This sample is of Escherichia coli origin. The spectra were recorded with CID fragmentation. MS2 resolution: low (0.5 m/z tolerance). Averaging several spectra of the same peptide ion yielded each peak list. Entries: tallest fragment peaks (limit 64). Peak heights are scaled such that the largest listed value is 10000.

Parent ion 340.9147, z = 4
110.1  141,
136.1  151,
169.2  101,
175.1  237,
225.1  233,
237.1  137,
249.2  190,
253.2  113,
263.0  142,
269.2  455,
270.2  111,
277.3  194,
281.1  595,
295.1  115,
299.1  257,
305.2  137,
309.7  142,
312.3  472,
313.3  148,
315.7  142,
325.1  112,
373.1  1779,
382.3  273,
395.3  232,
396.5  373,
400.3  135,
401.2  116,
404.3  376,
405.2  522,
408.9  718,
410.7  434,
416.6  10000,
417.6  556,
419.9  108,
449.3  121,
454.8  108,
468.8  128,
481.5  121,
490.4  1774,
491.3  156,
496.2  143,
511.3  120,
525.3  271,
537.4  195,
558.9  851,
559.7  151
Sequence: LMHYYGFHHR, almost certain
Calculated monoisotopic mass: 1359.6295 Da | Bonds covered: 6 of 9 | Order not fixed by the main ion series: Y5-H8
Matched peaks:
y1: 175.1
y2: 312.3
y8+++: 373.1
b3: 382.3
y6++: 408.9
y9+++: 416.6
y7++: 490.4
b8++: 525.3
y8++: 558.9